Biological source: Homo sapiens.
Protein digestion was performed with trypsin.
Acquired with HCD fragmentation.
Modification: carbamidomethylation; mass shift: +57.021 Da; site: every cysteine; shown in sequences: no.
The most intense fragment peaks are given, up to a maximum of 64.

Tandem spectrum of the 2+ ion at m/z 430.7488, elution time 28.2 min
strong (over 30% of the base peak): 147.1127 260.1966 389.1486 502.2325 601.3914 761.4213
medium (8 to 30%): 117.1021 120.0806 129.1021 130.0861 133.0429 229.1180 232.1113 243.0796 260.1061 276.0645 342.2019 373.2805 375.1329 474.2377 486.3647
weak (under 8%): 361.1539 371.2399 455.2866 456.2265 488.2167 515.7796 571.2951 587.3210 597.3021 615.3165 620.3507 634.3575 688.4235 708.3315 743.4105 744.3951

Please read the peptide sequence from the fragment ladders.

The precursor at m/z 430.7488, charge 2+, has a neutral mass of 859.483 Da.

y series, C-terminal end first, starting from the mass of water plus a proton (19.018):
y1 147.1127: +128.0949 = K
y2 260.1966: +113.0839 = L/I
y3 373.2805: +113.0839 = L/I
y4 486.3647: +113.0842 = L/I
y5 601.3914: +115.0267 = D
y6 761.4213: +160.0299 = C(+57.02)
Mass difference, last y ion to MH+: 99.07 = V

Take a proton (1.007) as the start and read the b series from the N-terminus:
b2 260.1061: +259.0988 = a gap that fits C(+57.02) + V, or M + Q (order open)
b3 375.1329: +115.0268 = D
b4 488.2167: +113.0838 = L/I
Delta (MH+ - H2O - last b): 354.26 = a gap, left open

We match the spectrum to VCDLLLK, calculated mass 859.484 Da. These steps cannot tell L from I.

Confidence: almost certain
Fragment matches:
m/z 129.1021: y1-H2O
m/z 130.0861: y1-NH3
m/z 133.0429: immonium C(cam)
m/z 147.1127: y1
m/z 229.1180: internal DL
m/z 232.1113: a2
m/z 260.1061: b2
m/z 260.1966: y2
m/z 276.0645: internal CD
m/z 342.2019: internal DLL
m/z 373.2805: y3
m/z 375.1329: b3
m/z 389.1486: internal CDL
m/z 455.2866: internal DLLL
m/z 486.3647: y4
m/z 488.2167: b4
m/z 502.2325: internal CDLL
m/z 601.3914: y5
m/z 743.4105: y6-H2O
m/z 744.3951: y6-NH3
m/z 761.4213: y6